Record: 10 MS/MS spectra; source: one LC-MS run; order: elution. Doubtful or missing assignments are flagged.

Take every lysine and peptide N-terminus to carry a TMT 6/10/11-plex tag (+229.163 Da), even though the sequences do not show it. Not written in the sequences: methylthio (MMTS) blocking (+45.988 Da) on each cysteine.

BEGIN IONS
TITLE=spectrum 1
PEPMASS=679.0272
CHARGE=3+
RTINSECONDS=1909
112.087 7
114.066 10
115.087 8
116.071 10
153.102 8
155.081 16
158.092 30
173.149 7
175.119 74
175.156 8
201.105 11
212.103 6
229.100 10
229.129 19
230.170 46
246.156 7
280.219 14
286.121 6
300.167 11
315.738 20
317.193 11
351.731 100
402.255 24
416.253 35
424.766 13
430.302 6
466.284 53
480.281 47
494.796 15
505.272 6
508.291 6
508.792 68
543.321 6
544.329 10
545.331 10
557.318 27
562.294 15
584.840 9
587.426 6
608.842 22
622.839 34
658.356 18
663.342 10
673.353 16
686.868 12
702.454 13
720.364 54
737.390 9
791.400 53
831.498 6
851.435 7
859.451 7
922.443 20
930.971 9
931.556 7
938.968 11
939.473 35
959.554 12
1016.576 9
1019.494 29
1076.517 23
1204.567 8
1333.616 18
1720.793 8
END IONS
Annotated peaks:
112.09 immonium R-NH3
158.09 y1-NH3
175.12 y1
230.17 whole tag
480.28 b4(2+)
508.79 b5(2+)
587.43 b1
930.97 b12(2+)
931.56 a4
959.55 b4
1016.58 b5
Proposed peptide: KENEGIDVPDCRR
Probability correct: 25%
Runners-up: none

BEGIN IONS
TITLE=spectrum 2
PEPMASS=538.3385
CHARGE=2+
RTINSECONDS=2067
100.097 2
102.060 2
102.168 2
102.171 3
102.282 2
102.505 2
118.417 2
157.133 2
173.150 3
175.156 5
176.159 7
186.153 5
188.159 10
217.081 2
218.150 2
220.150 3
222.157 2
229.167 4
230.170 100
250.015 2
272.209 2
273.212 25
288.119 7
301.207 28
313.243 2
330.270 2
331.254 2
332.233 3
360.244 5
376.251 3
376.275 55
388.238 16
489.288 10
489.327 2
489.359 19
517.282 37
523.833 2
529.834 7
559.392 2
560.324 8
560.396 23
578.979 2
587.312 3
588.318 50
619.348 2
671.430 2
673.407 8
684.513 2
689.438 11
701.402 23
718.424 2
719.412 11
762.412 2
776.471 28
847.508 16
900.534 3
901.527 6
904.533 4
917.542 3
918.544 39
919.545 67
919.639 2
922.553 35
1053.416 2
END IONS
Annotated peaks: no ion series assigned
Proposed peptide: not identified

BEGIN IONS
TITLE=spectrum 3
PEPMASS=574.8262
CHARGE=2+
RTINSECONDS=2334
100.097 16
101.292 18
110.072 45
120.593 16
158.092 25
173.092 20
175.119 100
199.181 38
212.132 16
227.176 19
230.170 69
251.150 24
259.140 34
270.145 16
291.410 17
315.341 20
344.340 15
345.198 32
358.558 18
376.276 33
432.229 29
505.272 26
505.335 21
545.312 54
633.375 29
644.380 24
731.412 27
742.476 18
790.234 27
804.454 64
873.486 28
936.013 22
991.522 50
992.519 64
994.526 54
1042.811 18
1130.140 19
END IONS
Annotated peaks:
158.09 y1-NH3
175.12 y1
230.17 whole tag
259.14 y2-NH3
345.20 b1
432.23 b2
505.27 y5
545.31 b3
644.38 b4
731.41 b5
804.45 y8
873.49 b7
Proposed peptide: DSLVSAATR
Probability correct: 95%
Runners-up: none
Theoretical neutral mass: 1147.6400 Da | Organism: Oryctolagus cuniculus

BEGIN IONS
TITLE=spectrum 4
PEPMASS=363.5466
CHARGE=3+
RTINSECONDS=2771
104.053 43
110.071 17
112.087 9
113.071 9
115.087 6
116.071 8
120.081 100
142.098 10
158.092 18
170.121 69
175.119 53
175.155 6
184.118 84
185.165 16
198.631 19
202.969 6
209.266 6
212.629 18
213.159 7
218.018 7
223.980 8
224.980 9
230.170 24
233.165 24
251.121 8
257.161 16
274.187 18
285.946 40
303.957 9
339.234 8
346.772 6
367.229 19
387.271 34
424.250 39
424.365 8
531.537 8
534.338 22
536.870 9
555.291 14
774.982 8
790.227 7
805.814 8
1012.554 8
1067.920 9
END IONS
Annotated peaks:
104.05 immonium M
110.07 immonium H
112.09 immonium R-NH3
120.08 immonium F
158.09 y1-NH3
175.12 y1
184.12 b1(2+)
185.17 internal LV-CO
212.63 b2(2+)
213.16 internal LV
230.17 whole tag
257.16 y2-NH3
274.19 y2
339.23 a1
367.23 b1
387.27 y3
424.25 b2
534.34 y4
555.29 b3
Proposed peptide: HGMFLVR
Probability correct: 80%
Runners-up: none

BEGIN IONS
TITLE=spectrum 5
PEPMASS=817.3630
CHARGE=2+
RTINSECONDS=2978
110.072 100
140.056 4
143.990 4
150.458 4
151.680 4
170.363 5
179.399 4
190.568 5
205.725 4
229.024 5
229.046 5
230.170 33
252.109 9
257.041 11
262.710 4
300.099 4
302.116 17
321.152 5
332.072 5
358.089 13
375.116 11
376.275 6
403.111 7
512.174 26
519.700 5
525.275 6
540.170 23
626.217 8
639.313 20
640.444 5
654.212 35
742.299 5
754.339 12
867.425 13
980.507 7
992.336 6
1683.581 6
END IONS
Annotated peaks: no ion series assigned
Proposed peptide: no confident match

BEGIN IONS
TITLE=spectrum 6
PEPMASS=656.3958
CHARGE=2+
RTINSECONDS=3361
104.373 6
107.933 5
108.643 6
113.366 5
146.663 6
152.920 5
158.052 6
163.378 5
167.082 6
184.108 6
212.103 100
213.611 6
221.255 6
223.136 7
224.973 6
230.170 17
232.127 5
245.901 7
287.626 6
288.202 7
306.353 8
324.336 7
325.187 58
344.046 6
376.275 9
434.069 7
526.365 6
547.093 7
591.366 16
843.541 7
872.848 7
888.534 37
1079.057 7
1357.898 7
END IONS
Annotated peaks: no ion series assigned
Proposed peptide: not identified

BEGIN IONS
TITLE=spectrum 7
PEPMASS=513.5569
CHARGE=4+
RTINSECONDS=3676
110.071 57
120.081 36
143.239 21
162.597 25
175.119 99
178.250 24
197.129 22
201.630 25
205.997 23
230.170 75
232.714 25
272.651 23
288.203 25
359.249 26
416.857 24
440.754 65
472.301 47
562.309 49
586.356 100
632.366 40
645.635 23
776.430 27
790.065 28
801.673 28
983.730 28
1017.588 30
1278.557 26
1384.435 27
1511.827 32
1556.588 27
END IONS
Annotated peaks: no ion series assigned
Proposed peptide: no peptide assigned

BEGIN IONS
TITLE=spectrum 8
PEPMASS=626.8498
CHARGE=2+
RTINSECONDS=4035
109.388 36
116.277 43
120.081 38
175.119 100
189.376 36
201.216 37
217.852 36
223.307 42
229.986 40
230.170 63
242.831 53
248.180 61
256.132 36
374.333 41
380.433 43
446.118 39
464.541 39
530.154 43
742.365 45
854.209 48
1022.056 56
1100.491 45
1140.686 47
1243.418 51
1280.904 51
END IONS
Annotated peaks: no ion series assigned
Proposed peptide: no confident match

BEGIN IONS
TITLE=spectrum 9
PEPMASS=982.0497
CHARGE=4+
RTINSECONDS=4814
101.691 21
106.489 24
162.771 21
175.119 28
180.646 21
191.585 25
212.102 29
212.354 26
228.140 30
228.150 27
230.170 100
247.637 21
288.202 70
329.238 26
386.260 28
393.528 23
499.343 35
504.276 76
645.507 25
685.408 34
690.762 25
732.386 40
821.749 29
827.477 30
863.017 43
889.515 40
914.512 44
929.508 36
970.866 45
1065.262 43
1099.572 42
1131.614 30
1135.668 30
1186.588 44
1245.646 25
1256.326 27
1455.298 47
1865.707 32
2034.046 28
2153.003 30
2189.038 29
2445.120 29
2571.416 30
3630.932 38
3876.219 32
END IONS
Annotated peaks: no ion series assigned
Proposed peptide: no peptide assigned

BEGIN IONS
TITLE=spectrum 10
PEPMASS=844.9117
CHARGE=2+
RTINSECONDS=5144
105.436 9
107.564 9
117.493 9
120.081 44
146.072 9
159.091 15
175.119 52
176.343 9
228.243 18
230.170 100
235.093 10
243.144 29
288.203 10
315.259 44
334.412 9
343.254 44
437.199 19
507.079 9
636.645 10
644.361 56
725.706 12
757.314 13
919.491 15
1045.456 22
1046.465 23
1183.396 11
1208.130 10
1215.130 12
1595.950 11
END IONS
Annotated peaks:
120.08 immonium F
159.09 immonium W
175.12 y1
230.17 whole tag
288.20 y2
315.26 a1
343.25 b1
437.20 y3
644.36 b3
919.49 b5
1045.46 y8
1046.47 y8 13C
Proposed peptide: LWDFQGFECIR
Probability correct: 90%
Runners-up: none
Theoretical neutral mass: 1687.8054 Da | Organism: Oryctolagus cuniculus

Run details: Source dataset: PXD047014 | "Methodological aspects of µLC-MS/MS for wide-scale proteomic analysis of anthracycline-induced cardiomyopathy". organism=Oryctolagus cuniculus. Conditions of this sample: strain: New Zealand White; material: left ventricular myocardium; tmt channels: daunorubicin-treated and saline control, 3 animals each. Protease for the digest: trypsin. Instrument used: Q Exactive. Fragmentation used: HCD.